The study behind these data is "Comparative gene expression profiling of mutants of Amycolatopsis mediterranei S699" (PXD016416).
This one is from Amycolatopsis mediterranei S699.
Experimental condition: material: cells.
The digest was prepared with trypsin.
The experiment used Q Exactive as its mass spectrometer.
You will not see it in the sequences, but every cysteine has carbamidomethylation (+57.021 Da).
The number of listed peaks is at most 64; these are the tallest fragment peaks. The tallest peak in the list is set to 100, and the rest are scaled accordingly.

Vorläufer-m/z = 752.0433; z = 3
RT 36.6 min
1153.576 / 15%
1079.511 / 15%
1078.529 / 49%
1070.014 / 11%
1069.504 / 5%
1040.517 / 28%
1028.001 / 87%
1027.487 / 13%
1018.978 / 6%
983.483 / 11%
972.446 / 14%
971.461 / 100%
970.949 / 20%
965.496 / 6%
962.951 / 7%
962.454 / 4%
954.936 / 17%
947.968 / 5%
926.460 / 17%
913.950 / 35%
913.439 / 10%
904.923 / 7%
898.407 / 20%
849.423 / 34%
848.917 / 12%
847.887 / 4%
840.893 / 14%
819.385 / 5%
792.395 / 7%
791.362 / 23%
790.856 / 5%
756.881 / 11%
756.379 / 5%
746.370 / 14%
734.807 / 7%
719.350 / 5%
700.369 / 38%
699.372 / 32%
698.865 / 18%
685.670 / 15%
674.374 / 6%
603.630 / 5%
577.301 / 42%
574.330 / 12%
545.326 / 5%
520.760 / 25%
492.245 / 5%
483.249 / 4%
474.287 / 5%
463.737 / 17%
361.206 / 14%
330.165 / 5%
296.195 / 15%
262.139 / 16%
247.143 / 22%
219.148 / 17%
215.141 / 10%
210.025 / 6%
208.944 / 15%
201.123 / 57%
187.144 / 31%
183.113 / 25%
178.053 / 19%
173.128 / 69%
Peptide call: VTLDENADFRQPGHEALVDK
ID confidence: almost certain, 99%
Calculated mass: 2253.1026 Da
Bonds covered: 12 of 19
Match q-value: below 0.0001
Organism: Amycolatopsis mediterranei
Measured neutral mass: 2253.108 Da
Fragment annotation: {"a(2)": 173.128, "b(2)-H2O": 183.113, "b(2)": 201.123, "y(2)": 262.139, "b(3)-H2O": 296.195, "int(TLD)": 330.165, "y(3)": 361.206, "y(4)": 474.287, "y(9)++": 483.249, "y(5)": 545.326, "y(6)": 674.374, "y(12)++": 698.865, "precursor-NH3+++": 746.370, "y(13)++": 756.379, "y(15)++": 848.917, "y(16)-NH3++": 904.923, "y(16)++": 913.439, "y(17)-NH3++": 962.454, "y(17)-NH3++ M+1": 962.951, "y(9)": 965.496, "y(17)++": 970.949, "y(18)-NH3++": 1018.978, "y(18)++": 1027.487, "y(19)-NH3++": 1069.504, "y(19)-NH3++ M+1": 1070.014}